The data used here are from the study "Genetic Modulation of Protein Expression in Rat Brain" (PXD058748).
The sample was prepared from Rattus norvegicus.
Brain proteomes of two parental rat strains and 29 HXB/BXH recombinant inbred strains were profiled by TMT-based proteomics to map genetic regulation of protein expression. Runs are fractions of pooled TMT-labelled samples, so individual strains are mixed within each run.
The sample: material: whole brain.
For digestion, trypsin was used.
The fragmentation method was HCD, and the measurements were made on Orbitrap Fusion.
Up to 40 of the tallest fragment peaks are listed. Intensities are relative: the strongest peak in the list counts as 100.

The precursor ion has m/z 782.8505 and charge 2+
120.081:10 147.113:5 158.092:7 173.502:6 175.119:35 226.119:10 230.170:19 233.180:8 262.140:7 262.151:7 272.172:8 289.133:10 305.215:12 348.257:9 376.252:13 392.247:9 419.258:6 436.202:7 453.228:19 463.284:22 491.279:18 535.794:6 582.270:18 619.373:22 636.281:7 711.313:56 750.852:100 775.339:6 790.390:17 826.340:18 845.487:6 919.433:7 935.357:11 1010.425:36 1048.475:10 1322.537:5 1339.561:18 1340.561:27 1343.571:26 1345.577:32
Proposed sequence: [TMTpro]-ADM[Oxidation]TDEEFMR
Probability correct: 0.99
Mods: a TMTpro tag on the N-terminus and oxidation on M3
Precursor mass error: -0.3 ppm
Intensity explained: 63%
Source protein: Protein bassoon (Bsn, O88778)
Residues: 831-840
Fragment matches:
  120.081 immonium F
  158.092 y(1)-NH3
  175.119 y(1)
  289.133 y(2)-NH3
  305.215 tag ion
  348.257 a(1)
  376.252 b(1)
  436.202 y(3)-NH3
  453.228 y(3)
  463.284 a(2)
  491.279 b(2)
  582.270 y(4)
  711.313 y(5)
  750.852 precursor-CH4SO^2
  790.390 b(5)-CH4SO
  826.340 y(6)
  919.433 b(6)-CH4SO
  1010.425 y(8)-CH4SO
  1048.475 b(7)-CH4SO